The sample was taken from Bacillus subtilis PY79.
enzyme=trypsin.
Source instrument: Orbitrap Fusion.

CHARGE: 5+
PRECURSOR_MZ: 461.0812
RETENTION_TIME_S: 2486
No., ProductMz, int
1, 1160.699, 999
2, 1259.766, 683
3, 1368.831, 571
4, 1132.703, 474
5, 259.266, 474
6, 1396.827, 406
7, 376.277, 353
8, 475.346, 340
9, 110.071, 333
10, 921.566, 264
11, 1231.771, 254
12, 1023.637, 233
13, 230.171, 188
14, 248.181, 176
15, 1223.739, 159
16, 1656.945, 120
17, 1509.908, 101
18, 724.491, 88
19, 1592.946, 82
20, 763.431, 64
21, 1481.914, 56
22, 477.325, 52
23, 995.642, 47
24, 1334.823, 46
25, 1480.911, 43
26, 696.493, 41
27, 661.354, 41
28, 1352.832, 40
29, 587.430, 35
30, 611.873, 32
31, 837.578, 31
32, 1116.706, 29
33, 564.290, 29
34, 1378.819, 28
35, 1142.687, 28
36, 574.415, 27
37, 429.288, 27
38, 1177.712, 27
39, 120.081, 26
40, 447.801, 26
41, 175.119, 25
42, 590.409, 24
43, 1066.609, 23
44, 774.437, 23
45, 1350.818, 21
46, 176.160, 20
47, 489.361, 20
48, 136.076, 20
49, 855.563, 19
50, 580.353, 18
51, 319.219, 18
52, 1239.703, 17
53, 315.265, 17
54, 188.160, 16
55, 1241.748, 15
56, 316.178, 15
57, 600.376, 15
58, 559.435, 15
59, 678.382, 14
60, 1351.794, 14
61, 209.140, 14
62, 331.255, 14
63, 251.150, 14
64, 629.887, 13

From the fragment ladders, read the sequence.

The precursor appears at m/z 461.0812 with charge 5+; its neutral mass is 2300.370 Da.

Series: y; read from: C-terminus; start: water plus a proton (19.018):
y1 376.277: +357.259 = K(+229.16)
y2 475.346: +99.069 = V
y3 574.415: +99.069 = V
From the final y ion to the whole peptide (MH+): 1726.96 = an unassigned stretch

b ions read from the N-terminal end; the starting point is a proton (1.007):
b1 587.430: +586.423 = K(+229.16) with the terminal +229.16
b2 724.491: +137.061 = H
b3 837.578: +113.087 = L/I
b5 1023.637: +186.059 = a mass that would fit A + D, or E + G
b6 1160.699: +137.062 = H
b7 1259.766: +99.067 = V
b8 1396.827: +137.061 = H
b9 1509.908: +113.081 = L/I
b10 1656.945: +147.037 = M(+15.99)

Between the cleavages of b 1656.945 and y 574.415, by the precursor mass: 71.02 = A

These singly charged ions give only part of the sequence: [TMT6plex]-K[TMT6plex]HL[186.059]HVHLM[Oxidation]AVVK[TMT6plex]. Read L as L or I.

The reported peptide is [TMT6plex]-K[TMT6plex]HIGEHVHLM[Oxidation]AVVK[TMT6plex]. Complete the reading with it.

The gap of 186.059 is GE, calculated 186.064.
Its calculated mass is 2300.376 Da, and the precursor gives 2300.370.

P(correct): 99%
Matched peaks:
ion	m/z
immonium H	110.07
tag ion	230.17
internal-HI	251.15
y(1)	376.28
b(4)^2	447.80
y(2)	475.35
a(1)	559.44
y(3)	574.42
b(1)	587.43
a(2)	696.49
b(2)	724.49
b(3)	837.58
a(5)	995.64
b(5)	1023.64
a(6)	1132.70
b(6)-H2O	1142.69
b(6)	1160.70
a(7)	1231.77
b(7)-H2O	1241.75
b(7)	1259.77
a(8)	1368.83
b(8)-H2O	1378.82
b(8)	1396.83
a(9)	1481.91
b(9)	1509.91
b(10)-CH4SO	1592.95
b(10)	1656.95